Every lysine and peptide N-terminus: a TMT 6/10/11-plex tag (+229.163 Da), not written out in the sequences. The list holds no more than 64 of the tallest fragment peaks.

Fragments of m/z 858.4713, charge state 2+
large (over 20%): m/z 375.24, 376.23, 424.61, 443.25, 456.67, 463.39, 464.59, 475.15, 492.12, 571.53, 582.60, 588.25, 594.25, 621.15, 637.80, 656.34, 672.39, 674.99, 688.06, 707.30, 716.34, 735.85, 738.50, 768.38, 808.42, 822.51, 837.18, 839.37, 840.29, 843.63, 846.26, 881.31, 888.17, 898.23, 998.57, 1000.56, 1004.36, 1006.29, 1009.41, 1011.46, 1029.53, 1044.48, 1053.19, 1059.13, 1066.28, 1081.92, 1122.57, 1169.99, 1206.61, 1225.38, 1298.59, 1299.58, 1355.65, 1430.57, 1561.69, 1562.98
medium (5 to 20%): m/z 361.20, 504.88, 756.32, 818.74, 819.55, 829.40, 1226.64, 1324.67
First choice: MMEFLQLMSK
How sure: 99%
Modifications: only the fixed ones | Molecular formula: C71[13C]8H132N14[15N]2O19S3 | Theoretical neutral mass: 1714.9226 Da | Precursor mass error: +3.2 ppm | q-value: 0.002 | Protein: Ubiquitin-associated protein 1 (UBAP1, Q9NZ09) | Protein positions: 457-466 | Organism: Homo sapiens | Residues the ladder does not order: none
Interpreted peaks: 376.23 (y1), 463.39 (y2), 594.25 (y3), 707.30 (y4), 1355.65 (y9), 361.20 (b1), 492.12 (b2), 621.15 (b3), 768.38 (b4), 881.31 (b5), 1009.41 (b6), 1122.57 (b7), 1206.61 (y8-H2O)

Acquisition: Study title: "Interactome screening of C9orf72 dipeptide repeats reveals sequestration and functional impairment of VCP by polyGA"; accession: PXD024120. The specimen is from Homo sapiens. The sample: strain: HEK293T; material: cells; extract: streptavidin pull-down of biotinylated proteins; mixed conditions: BioID2 alone, BioID2-polyGP, -polyGA, -polyPA, -polyGR, -polyPR, pools. Digestion of the proteins employed trypsin. The fragmentation method was CID, and the measurements were made on Orbitrap Fusion Lumos. Low-resolution MS/MS; allow 0.5 m/z on fragment masses.